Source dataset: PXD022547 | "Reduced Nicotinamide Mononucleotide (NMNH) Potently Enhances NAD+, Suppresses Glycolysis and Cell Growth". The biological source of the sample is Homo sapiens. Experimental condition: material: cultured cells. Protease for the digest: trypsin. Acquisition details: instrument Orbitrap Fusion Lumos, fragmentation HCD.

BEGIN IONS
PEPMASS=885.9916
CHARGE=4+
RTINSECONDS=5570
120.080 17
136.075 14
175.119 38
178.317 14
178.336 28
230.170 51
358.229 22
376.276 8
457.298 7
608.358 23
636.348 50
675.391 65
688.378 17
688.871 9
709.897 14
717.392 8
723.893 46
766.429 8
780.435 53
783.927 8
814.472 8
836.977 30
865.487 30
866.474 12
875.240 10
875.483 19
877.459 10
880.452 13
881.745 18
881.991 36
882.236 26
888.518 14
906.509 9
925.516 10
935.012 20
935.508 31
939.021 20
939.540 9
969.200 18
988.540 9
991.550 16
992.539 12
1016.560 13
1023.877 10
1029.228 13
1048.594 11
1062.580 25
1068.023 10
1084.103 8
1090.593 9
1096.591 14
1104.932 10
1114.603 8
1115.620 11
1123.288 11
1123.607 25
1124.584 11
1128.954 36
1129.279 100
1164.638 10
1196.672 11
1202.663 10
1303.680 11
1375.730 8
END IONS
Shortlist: {"(+229.16)-QVGNK(+229.16)TEC(+57.02)ALLGFVTDLK(+229.16)QDYQAVR": "99%"}
Chemical formula: C148[13C]12H261N38[15N]3O46S
Calculated mass: 3539.9379 Da
Matched intensity: 47%
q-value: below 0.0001
Species: Homo sapiens
Precursor neutral mass: 3539.937 Da
Order not shown by the fragments: G3-E7, V14-D16, L17-D20, Y21-V24
What each peak is: 120.080: imm(F), 136.075: imm(Y), 175.119: y1+, 230.170: cleaved tag, 358.229: b1+, 457.298: b2+, 608.358: b7++, 636.348: y5+, 675.391: y9++, 688.378: b8++, 723.893: b9++, 780.435: b10++, 836.977: b11++, 865.487: b12++, 935.012: y14++, 935.508: y14++ 13C, 939.021: b13++, 969.200: b20+++, 991.550: y15++, 1096.591: b16++, 1375.730: b8+